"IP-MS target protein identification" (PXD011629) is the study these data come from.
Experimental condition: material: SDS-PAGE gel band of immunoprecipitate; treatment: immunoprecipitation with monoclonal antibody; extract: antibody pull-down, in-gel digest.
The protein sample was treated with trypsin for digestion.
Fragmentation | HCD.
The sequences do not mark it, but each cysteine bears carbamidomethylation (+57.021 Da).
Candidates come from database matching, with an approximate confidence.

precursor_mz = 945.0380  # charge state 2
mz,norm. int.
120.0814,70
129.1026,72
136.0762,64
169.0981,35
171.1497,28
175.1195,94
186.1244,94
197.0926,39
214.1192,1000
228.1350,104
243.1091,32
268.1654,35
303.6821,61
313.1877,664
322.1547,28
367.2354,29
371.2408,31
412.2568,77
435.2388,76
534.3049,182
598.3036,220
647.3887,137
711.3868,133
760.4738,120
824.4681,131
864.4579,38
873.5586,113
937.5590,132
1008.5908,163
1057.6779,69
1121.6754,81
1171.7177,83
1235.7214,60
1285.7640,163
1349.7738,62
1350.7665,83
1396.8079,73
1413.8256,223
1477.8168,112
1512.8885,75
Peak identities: y1 = 175.1195 | y2 = 322.1547 | y3 = 435.2388 | y4 = 598.3036 | y5 = 711.3868 | y6 = 824.4681 | y7 = 937.5590 | y8 = 1008.5908 | y9 = 1121.6754 | y10 = 1235.7214 | y11 = 1349.7738 | y12 = 1477.8168 | b2 = 214.1192 | b3 = 313.1877 | b4 = 412.2568 | y3-CH4SO = 371.2408 | y4-CH4SO = 534.3049 | y5-CH4SO = 647.3887 | y6-CH4SO = 760.4738 | y7-CH4SO = 873.5586 | y9-CH4SO = 1057.6779 | y10-CH4SO = 1171.7177 | y11-CH4SO = 1285.7640 | y12-CH4SO = 1413.8256 | y13-CH4SO = 1512.8885 | b2-NH3 = 197.0926 | b8-NH3 = 864.4579 | a2 = 186.1244 | int. VQ = 228.1350 | int. QN = 243.1091 | Imm-Y = 136.0762 | y11 iso1 = 1350.7665
Best candidate: VNVVQNNLALLIYLM[Oxidation]R (very strong, 99%)
Formula: C85H145N23O23S; Precursor error: +0.5 ppm; Observed mass: 1888.061 Da